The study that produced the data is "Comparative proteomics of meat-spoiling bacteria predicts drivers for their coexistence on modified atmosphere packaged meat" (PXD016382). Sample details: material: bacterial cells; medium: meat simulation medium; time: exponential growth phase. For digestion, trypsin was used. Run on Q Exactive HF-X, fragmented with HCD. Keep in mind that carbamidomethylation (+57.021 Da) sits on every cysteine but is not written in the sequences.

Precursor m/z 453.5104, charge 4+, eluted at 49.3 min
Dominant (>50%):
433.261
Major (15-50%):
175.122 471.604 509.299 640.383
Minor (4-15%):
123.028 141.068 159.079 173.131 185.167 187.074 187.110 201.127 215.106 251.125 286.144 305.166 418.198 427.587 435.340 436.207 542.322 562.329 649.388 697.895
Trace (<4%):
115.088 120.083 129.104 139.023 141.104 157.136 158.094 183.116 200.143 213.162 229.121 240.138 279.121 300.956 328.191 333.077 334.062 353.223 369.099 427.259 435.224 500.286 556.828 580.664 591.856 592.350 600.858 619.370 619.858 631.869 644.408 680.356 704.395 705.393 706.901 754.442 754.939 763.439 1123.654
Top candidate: ADVLDPALLRPGRFDR
Est. probability: 90%
Elemental formula: C80H131N25O23
Calculated monoisotopic mass: 1809.9850 Da
Bonds covered: 7 of 15
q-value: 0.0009
Protein's organism: Brochothrix thermosphacta
Assignments: y1 = 175.12; y10^2+ = 600.86; y11^2+ = 649.39; y11^3+ = 433.26; y12^2+ = 706.90; y12^3+ = 471.60; y13^2+ = 763.44; y13^3+ = 509.30; y14^3+ = 542.32; y15^3+ = 580.66; b2 = 187.07; b3 = 286.14; y1-NH3 = 158.09; y8-NH3^2+ = 500.29; y9-NH3^2+ = 556.83; y10-H2O^2+ = 591.86; y10-NH3^2+ = 592.35; y11-H2O^2+ = 640.38; y12-H2O^2+ = 697.90; y13-H2O^2+ = 754.44; y13-NH3^2+ = 754.94; a2 = 159.08; int. VL-CO = 185.17; int. DV-CO = 187.11; int. LD-CO = 201.13; int. VL = 213.16; int. DV = 215.11; int. LD = 229.12; int. DVL = 328.19; F immonium = 120.08